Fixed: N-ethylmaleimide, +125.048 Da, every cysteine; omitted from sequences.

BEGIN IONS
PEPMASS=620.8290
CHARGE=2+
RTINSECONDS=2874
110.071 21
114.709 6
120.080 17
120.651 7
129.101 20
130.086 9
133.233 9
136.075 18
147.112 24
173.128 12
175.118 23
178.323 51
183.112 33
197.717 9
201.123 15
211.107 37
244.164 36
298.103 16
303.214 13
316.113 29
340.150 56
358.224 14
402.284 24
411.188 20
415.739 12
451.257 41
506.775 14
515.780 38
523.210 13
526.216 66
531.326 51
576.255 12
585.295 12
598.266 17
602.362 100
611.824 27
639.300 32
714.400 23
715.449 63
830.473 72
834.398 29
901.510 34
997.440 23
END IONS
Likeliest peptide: [Gln->pyro-Glu]-QVEADLAEVRK
Estimated confidence: very high
Lower-ranked matches: -
Chemical formula: C53H89N15O19 | Theoretical neutral mass: 1239.6459 Da | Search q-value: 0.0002 | Observed mass: 1239.643 Da | Residues the ladder does not order: Q1-V2
Peak assignments: 129.101 = y1-H2O | 130.086 = y1-NH3 | 147.112 = y1 | 183.112 = a2 | 211.107 = b2 | 298.103 = EAD-H2O internal | 303.214 = y2 | 316.113 = EAD internal | 340.150 = b3 | 358.224 = y6^2+ | 402.284 = y3 | 411.188 = b4 | 415.739 = y7^2+ | 451.257 = y8^2+ | 506.775 = y9-H2O^2+ | 515.780 = y9^2+ | 526.216 = b5 | 531.326 = y4 | 602.362 = y5 | 611.824 = parent-H2O^2+ | 639.300 = b6 | 715.449 = y6 | 830.473 = y7 | 901.510 = y8

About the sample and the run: The study covers Yarrowia lipolytica and Rhodotorula toruloides. Sample details: strain: IFO0880; material: cells; method: label-free data-dependent acquisition, Orbitrap Fusion Lumos. The digestion used trypsin. Acquired with HCD fragmentation.